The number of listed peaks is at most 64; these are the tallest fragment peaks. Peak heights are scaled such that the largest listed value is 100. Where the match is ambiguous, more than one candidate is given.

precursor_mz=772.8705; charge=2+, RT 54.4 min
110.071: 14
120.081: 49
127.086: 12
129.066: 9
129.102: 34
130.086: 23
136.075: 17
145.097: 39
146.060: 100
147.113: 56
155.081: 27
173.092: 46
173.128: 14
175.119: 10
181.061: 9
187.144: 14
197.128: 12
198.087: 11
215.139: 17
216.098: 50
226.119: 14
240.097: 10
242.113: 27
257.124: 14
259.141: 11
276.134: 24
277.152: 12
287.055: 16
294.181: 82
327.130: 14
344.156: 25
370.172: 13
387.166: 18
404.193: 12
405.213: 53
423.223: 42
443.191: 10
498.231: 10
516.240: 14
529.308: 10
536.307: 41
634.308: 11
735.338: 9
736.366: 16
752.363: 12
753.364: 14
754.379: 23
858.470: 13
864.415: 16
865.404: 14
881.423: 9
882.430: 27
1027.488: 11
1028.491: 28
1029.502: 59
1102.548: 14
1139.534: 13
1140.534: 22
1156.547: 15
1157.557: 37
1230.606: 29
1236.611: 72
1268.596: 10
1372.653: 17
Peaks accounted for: {"y1": 147.113, "y2": 294.181, "y3": 423.223, "y4": 536.307, "y5": 754.379, "y6": 882.430, "y7": 1029.502, "y8": 1157.557, "y10": 1372.653, "b2": 173.092, "b5": 516.240, "y1-H2O": 129.102, "y1-NH3": 130.086, "y2-NH3": 277.152, "y3-H2O": 405.213, "y5-H2O": 736.366, "y6-H2O": 864.415, "y6-NH3": 865.404, "y8-NH3": 1140.534, "y9-NH3": 1268.596, "y9-H2O^2+": 634.308, "b2-H2O": 155.081, "b3-H2O": 242.113, "b4-H2O": 370.172, "b5-H2O": 498.231, "a2": 145.097, "internal SQ-H2O": 198.087, "internal SQ": 216.098, "internal QQ": 257.124, "internal QF": 276.134, "internal SQQ": 344.156, "internal QQF": 404.193, "immonium F": 120.081}
Candidates: {"ATSQQFQW[Dioxidation]IEFK": "highly likely"}
Chemical formula: C71H101N17O22; Calculated monoisotopic mass: 1543.7307 Da; Intensity explained: 63%; Backbone bonds with an ion: 9 of 11; Order not fixed by the main ion series: A1-T2, S3-Q4

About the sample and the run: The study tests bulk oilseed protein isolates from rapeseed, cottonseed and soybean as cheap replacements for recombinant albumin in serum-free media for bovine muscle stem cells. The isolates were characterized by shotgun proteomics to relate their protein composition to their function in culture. Conditions of this sample: organism: Brassica napus; material: rapeseed protein isolate; extract: alkaline extraction, acid precipitation, soluble at pH 7.2, ultrafiltration 3 kDa. Proteolytic enzyme: trypsin. Peptides were fragmented with HCD and the spectra were recorded on Orbitrap Exploris 480.